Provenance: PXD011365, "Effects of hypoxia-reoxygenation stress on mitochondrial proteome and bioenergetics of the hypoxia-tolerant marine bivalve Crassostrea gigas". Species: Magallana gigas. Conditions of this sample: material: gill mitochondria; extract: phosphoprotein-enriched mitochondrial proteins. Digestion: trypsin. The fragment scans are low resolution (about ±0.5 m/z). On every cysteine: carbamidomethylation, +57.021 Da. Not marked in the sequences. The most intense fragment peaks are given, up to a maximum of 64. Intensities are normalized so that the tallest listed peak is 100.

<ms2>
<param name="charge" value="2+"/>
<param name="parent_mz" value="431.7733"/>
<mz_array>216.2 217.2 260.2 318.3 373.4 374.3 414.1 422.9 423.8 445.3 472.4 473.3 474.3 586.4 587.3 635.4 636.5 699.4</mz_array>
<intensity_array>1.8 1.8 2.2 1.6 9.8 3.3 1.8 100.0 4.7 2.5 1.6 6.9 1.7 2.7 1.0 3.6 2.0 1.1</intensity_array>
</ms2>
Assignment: QVYVLLK - near certain, 99%
Chemical formula: C42H71N9O10
Mass error: -0.4 ppm
Cleavages seen: 3 of 6
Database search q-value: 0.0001
Marked peaks:
y2 260.2
y3 373.4
precursor-H2O^2+ 422.9
b4-NH3 473.3
b4-NH3 isotope 474.3
b5-NH3 586.4
b5-NH3 isotope 587.3
y5 635.4